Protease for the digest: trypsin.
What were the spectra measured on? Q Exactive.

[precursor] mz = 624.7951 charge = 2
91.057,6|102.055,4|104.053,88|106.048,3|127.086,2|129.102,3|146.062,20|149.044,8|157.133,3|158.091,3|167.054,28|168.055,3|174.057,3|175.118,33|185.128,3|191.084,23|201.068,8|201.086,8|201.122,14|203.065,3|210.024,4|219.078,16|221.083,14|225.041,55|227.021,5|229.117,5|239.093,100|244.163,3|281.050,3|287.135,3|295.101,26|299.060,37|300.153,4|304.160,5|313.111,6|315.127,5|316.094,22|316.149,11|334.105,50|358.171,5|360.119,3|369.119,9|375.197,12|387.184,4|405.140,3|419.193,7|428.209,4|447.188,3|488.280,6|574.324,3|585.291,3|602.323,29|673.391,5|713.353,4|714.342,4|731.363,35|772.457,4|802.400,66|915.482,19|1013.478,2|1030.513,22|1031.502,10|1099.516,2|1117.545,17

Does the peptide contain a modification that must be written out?
Nope.

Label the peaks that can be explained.
175.118 = y1, 304.160 = y2, 375.197 = y3, 488.280 = y4, 602.323 = y5, 731.363 = y6, 802.400 = y7, 915.482 = y8, 1030.513 = y9, 1117.545 = y10, 219.078 = b2, 334.105 = b3, 447.188 = b4, 158.091 = y1-NH3, 287.135 = y2-NH3, 358.171 = y3-NH3, 585.291 = y5-NH3, 713.353 = y6-H2O, 714.342 = y6-NH3, 1013.478 = y9-NH3, 201.068 = b2-H2O, 316.094 = b3-H2O, 191.084 = a2, 419.193 = a4, 157.133 = int. LA-CO, 185.128 = int. LA, 201.086 = int. AE, 201.122 = int. DL-CO, 203.065 = int. SD, 229.117 = int. DL, 300.153 = int. DLA, 315.127 = int. AEN, 316.149 = int. SDL, 387.184 = int. SDLA, 428.209 = int. LAEN, 102.055 = E immonium, 104.053 = M immonium

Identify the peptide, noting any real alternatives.
MSDLAENIAER (prob. 99%)